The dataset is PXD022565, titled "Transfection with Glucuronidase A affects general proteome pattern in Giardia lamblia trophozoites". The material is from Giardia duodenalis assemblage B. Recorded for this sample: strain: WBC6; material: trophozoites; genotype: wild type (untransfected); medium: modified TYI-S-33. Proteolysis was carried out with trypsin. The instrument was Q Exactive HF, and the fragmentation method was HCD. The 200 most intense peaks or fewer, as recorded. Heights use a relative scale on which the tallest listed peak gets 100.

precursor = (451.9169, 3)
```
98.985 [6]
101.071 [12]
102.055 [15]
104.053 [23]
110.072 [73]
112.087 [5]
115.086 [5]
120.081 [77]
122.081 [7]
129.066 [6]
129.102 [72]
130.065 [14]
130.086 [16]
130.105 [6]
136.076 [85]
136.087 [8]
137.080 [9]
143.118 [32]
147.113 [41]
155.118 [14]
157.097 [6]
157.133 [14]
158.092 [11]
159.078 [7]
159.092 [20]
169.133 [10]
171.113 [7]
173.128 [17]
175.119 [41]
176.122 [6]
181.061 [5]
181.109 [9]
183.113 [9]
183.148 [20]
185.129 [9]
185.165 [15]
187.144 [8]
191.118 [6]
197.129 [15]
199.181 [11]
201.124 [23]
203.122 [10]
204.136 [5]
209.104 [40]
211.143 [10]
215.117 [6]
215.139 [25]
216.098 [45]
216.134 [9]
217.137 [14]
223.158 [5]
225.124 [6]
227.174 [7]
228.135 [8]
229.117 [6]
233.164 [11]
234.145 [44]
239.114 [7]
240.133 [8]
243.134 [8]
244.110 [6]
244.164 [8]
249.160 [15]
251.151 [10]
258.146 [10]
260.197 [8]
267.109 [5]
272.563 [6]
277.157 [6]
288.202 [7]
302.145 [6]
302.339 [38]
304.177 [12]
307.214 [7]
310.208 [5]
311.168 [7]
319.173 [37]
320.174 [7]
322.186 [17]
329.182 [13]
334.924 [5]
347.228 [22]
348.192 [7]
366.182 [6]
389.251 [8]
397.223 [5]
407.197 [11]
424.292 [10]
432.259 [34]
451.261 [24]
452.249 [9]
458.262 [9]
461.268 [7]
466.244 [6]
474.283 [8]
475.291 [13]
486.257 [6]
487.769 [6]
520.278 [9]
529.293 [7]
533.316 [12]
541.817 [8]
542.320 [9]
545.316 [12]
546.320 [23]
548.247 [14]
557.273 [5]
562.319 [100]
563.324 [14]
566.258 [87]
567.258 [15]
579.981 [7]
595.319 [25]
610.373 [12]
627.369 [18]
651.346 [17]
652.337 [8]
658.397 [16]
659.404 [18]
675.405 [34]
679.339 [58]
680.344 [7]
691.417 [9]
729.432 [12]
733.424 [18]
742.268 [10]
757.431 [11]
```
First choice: HALEDLISQISK (firm)
PTMs: none
Elemental formula: C59H100N16O20
Calculated mass: 1352.7300 Da
Mass error: -0.8 ppm
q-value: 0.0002
Neutral mass: 1352.729 Da
Residues whose order the peaks leave open: H1-A2, E4-D5
Identified fragments:
ion	m/z
imm. Q	101.07
imm. E	102.06
imm. H	110.07
y(1)-H2O	129.10
y(1)-NH3	130.09
y(1)-H2O+i	130.11
y(1)	147.11
a(2)	181.11
b(2)	209.10
y(2)-H2O	216.13
y(2)	234.15
b(3)-H2O	304.18
b(3)	322.19
int ISQ	329.18
y(3)	347.23
y(4)-NH3	458.26
y(4)	475.29
b(5)-H2O	548.25
y(5)	562.32
y(5)+i	563.32
b(5)	566.26
b(5)+i	567.26
b(11)-H2O^2	595.32
a(6)	651.35
y(6)	675.41
b(6)	679.34
b(6)+i	680.34